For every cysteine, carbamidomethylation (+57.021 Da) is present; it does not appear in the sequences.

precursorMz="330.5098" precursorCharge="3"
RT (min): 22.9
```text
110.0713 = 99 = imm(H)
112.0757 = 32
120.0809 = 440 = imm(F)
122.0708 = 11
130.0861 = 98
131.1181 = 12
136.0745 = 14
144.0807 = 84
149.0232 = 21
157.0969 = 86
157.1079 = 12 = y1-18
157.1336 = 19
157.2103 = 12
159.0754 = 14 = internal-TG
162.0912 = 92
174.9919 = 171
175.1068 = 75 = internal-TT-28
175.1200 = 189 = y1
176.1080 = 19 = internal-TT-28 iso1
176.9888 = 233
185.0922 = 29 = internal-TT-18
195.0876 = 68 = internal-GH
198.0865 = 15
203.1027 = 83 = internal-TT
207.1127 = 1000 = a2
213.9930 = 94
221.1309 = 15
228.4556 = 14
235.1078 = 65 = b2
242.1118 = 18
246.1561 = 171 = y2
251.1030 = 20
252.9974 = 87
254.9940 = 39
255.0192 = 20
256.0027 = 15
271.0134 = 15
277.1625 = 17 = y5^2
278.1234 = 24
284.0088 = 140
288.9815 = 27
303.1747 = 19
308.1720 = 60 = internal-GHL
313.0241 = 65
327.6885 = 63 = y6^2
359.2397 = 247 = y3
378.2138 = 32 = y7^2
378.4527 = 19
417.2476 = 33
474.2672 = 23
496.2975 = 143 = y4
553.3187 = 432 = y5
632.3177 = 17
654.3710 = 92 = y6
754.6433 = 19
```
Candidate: SFTTGHLAR
How sure: 99%
Modified residues: none; Elemental formula: C43H68N14O13; Precursor error: -1.5 ppm; Matched intensity: 67%; Backbone bonds with an ion: 7 of 8; Organism: Homo sapiens; Measured neutral mass: 988.508 Da; Order taken from the database: S1-F2

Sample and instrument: Species: Homo sapiens. How were the ions fragmented? By HCD.